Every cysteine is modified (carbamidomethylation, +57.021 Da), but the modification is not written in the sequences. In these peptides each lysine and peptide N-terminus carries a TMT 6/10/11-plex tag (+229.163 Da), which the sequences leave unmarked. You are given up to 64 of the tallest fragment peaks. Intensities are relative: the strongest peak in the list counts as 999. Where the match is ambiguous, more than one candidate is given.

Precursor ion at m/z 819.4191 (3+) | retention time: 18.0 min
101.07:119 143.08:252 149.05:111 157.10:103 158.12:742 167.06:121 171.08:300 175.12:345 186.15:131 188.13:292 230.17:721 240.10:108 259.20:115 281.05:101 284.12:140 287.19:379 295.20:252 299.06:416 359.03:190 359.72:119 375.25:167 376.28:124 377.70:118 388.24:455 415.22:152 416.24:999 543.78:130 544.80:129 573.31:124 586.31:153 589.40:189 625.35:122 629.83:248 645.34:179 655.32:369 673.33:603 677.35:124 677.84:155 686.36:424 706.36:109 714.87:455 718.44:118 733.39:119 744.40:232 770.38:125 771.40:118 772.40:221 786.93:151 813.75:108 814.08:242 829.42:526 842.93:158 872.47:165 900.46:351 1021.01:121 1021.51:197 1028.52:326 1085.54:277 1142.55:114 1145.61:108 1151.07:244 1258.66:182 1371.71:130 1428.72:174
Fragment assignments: 175.12: y1+ +R; 589.40: y3+ +GK; 295.20: y3++; 718.44: y4+ +E; 359.72: y4++; 544.80: y8++; 1145.61: y9+ +G; 573.31: y9++; 1258.66: y10+ +P[Oxidation]; 629.83: y10++; 1371.71: y11+ +P[Oxidation]; 686.36: y11++; 1428.72: y12+ +G; 714.87: y12++; 842.93: y15++ +GAQ; 1021.01: y19++; 287.19: b1+ +G; 416.24: b2+ +E; 586.31: b4+ +P[Oxidation]G; 673.33: b5+ +S; 772.40: b6+ +V; 829.42: b7+ +G; 900.46: b8+ +A; 1028.52: b9+ +Q; 1085.54: b10+ +G; 677.35: y11-H2O++; 677.84: y11-NH3++; 706.36: y12-NH3++; 770.38: y13-NH3++; 655.32: b5-H2O+; 259.20: a1+; 388.24: a2+; 645.34: a5+; 744.40: a6+; 872.47: a8+; 143.08: int(P[Oxidation]G-CO); 157.10: int(VG); 171.08: int(P[Oxidation]G); 284.12: int(GP[Oxidation]P[Oxidation]); 101.07: immonium Q; 230.17: intact tag; 1021.51: y19++ isotope
Sequence: GEP[Oxidation]GSVGAQGP[Oxidation]P[Oxidation]GPSGEEGKR
Match probability: 0.75

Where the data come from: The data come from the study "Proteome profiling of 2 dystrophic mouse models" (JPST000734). Biological source: Mus musculus. Recorded for this sample: strain: C57BL/6 background; material: tibialis anterior muscle; health: mixed: healthy and Duchenne muscular dystrophy models; time: 16 weeks of age; multiplexed genotypes: wild type, mdx, mdx52 (3 mice each); fraction: IEF fraction 64. Protein digestion was performed with trypsin. Acquisition: HCD on Q Exactive.